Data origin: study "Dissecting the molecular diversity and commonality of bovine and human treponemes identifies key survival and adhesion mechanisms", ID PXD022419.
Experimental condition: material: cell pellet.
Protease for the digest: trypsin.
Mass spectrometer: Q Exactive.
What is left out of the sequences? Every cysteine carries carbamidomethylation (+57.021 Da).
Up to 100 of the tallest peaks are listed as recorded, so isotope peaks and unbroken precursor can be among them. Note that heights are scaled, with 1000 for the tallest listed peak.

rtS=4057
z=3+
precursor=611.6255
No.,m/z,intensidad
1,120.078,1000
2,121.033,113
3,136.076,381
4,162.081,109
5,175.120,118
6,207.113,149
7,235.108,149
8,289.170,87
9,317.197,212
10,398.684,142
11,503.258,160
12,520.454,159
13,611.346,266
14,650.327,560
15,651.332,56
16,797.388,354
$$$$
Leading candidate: YAEFPLNNSFFGEAAR
Confidence: probable, 90%
PTMs: none; Chemical formula: C85H117N21O25; Calculated monoisotopic mass: 1831.8529 Da; Matched intensity: 78%; Bond coverage: 6 of 15; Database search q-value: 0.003; Observed mass: 1831.855 Da
Peaks accounted for: Imm-F = 120.078 | y6 = 650.327 | Imm-Y = 136.076 | y7 = 797.388 | y3 = 317.197 | y5 = 503.258 | a2 = 207.113 | b2 = 235.108 | y1 = 175.120 | y6 13C = 651.332